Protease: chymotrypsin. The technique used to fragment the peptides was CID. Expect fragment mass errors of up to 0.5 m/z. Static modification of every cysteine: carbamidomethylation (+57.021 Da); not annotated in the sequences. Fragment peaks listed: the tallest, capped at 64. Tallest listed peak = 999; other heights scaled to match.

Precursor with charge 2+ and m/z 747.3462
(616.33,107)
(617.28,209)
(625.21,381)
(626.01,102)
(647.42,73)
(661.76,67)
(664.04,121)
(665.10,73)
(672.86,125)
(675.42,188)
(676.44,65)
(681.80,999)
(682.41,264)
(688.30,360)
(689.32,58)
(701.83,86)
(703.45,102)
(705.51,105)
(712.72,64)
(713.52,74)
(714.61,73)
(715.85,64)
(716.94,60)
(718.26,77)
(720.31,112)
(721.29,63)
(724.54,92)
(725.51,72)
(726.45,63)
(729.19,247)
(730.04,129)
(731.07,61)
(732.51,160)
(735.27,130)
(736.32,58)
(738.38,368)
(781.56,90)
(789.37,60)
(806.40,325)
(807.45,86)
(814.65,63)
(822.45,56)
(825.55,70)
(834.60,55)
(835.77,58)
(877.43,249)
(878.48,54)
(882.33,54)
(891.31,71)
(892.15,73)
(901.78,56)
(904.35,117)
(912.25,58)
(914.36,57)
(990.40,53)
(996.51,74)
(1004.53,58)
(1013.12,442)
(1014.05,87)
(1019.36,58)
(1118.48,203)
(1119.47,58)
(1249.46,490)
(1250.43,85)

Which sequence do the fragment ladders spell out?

The precursor is at m/z 747.3462, its charge is 2+, and its neutral mass is 1492.678 Da.

b series, read from the N-terminus, beginning at a proton (1.007):
b 617.28: +616.27 = a stretch that the mass alone does not identify
b 688.30: +71.02 = A
b 789.37: +101.07 = T
b 904.35: +114.98 = D
b 1019.36: +115.01 = D
b 1118.48: +99.12 = V
b 1249.46: +130.98 = M
From: last b ion; to: whole peptide (MH+ - H2O); difference: 226.21 = a gap, perhaps E + P, or L/I + L/I

The steps fix <gap 616.27>ATDDVM<gap 226.21>, where a mass stands for residues that they leave open.

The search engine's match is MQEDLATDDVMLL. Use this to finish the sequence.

616.27: MQEDL, 616.253 by calculation
226.21: LL, 226.168 by calculation
The whole peptide comes to 1492.679 Da, against 1492.678 measured.

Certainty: 0.99
Fragment ions: 617.28 -> b5, 688.30 -> b6, 689.32 -> b6 13C, 738.38 -> parent-H2O++, 789.37 -> b7, 806.40 -> y7, 807.45 -> y7 13C, 877.43 -> y8, 878.48 -> y8 13C, 904.35 -> b8, 1019.36 -> b9, 1118.48 -> b10, 1119.47 -> b10 13C, 1249.46 -> b11, 1250.43 -> b11 13C